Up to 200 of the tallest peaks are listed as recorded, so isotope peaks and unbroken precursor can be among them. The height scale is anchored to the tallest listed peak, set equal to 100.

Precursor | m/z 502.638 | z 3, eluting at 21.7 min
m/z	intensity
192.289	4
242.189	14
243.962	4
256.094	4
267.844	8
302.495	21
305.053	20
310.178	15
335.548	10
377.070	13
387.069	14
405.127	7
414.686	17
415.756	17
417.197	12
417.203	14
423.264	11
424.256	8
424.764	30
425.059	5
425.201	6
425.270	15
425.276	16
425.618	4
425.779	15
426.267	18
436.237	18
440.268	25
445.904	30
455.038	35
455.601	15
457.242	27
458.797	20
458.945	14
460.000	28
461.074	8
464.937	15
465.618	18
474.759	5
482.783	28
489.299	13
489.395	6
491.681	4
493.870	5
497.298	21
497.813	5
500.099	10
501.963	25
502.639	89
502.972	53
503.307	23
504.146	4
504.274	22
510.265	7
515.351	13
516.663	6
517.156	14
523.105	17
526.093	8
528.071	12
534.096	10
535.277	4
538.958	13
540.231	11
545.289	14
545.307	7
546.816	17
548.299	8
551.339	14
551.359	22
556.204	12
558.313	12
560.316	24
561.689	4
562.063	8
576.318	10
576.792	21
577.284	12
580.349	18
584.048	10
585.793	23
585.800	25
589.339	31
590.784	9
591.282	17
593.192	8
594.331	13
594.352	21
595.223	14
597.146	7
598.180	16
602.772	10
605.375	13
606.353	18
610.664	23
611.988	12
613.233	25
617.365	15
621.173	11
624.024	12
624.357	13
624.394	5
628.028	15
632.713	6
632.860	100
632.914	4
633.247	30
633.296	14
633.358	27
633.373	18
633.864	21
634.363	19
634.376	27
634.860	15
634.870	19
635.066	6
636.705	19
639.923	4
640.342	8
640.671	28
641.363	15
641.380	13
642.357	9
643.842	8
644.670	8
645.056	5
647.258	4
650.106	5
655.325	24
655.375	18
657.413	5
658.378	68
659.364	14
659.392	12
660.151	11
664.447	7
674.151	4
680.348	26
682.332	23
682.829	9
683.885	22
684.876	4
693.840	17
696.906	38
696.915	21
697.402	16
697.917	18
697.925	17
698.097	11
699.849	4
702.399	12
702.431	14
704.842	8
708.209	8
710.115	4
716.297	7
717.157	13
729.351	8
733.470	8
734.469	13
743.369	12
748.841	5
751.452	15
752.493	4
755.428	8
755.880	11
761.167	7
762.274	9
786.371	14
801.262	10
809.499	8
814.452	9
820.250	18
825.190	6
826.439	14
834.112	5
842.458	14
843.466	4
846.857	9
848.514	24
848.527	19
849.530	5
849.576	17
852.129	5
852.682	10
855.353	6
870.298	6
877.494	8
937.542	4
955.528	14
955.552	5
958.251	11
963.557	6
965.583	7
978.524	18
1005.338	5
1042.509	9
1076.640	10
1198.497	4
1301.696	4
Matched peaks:
m/z 242.189: b2
m/z 310.178: y2
m/z 415.756: y7-H2O^2
m/z 417.197: int. STLD
m/z 423.264: y3
m/z 424.764: y7^2
m/z 502.639: prec^3
m/z 502.972: prec^3 13C
m/z 503.307: prec^3 13C2
m/z 551.359: y4
m/z 580.349: y10-H2O^2
m/z 589.339: y10^2
m/z 632.860: y11^2
m/z 641.363: b6-NH3
m/z 658.378: b6
m/z 664.447: y5
m/z 696.906: y12^2
m/z 697.402: y12^2 13C
m/z 733.470: y6-H2O
m/z 755.428: b7
m/z 842.458: b8
m/z 843.466: b8 13C
m/z 848.527: y7
m/z 849.530: y7 13C
m/z 937.542: b9-H2O
m/z 955.528: b9
m/z 963.557: y8
m/z 1076.640: y9
ID: LKSTLDPSLKIYK - very strong, 99%
PTMs: none | Intensity explained: 23% | Bond coverage: 11 of 12 | Protein: Coiled-coil domain-containing protein 134 (Ccdc134, Q8C7V8) | Location: 24-36 | Neutral mass: 1504.892 Da | Stretches of unproven order: Y12-K13

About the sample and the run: Sample from Mus musculus. Conditions of this sample: material: liver; extract: endogenous peptide extract. Undigested sample; no protease applied. Instrument for these spectra: timsTOF HT.